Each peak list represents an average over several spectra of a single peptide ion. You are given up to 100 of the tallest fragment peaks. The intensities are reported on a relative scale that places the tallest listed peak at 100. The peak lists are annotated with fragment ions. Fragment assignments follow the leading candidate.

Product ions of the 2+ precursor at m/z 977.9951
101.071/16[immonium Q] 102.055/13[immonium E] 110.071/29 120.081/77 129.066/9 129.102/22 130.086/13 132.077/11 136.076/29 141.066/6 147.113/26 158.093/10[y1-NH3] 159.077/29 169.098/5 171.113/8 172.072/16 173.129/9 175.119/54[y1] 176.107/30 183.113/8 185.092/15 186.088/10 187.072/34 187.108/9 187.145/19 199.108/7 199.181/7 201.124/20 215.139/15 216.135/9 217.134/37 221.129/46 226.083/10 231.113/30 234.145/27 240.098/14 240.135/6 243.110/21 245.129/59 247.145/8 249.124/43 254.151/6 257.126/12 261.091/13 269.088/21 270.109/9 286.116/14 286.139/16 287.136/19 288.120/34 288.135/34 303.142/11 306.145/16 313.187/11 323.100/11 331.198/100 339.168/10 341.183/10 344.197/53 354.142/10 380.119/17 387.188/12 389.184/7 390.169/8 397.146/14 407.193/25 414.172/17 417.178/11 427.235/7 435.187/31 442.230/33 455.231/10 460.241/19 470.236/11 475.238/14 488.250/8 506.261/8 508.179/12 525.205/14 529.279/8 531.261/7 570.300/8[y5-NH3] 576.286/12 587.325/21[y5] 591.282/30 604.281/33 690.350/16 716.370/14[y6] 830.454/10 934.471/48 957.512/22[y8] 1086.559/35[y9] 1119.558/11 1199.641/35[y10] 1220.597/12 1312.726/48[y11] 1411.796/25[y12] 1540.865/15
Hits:
* GN(deam)N(deam)QQVLLEQLENQGIR (70%)
* GNN(deam)QQ(deam)VLLEQLENQGIR (15%)
These differ only in where the modification sits.

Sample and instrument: Sample origin: Escherichia coli. Fragment ions were generated by HCD.